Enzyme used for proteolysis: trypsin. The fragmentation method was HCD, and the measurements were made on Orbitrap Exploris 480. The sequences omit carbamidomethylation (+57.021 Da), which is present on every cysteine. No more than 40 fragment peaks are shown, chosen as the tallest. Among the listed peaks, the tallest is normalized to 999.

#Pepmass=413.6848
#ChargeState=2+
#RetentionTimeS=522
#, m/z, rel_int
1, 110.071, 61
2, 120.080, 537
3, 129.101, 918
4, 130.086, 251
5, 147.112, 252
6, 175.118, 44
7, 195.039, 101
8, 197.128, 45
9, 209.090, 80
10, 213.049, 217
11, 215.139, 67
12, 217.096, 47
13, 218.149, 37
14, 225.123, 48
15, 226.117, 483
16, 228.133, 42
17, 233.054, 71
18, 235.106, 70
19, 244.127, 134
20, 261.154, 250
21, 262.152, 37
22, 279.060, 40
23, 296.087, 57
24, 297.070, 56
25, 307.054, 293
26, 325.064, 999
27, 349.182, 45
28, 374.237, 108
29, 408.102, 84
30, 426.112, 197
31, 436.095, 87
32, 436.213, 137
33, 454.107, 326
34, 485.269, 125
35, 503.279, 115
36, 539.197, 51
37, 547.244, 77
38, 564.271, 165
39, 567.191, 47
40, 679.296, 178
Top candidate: FDQSSSR
ID confidence: very strong, 99%
Other candidates: nothing close
PTMs: none
Chemical formula: C33H51N11O14
Intensity explained: 18%
Backbone bonds with an ion: 6 of 6
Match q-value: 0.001
Neutral mass: 825.355 Da
Peak assignments: 120.080 = imm F, 175.118 = y1+, 235.106 = a2+, 262.152 = y2+, 349.182 = y3+, 436.213 = y4+, 547.244 = y5-NH3+, 564.271 = y5+, 679.296 = y6+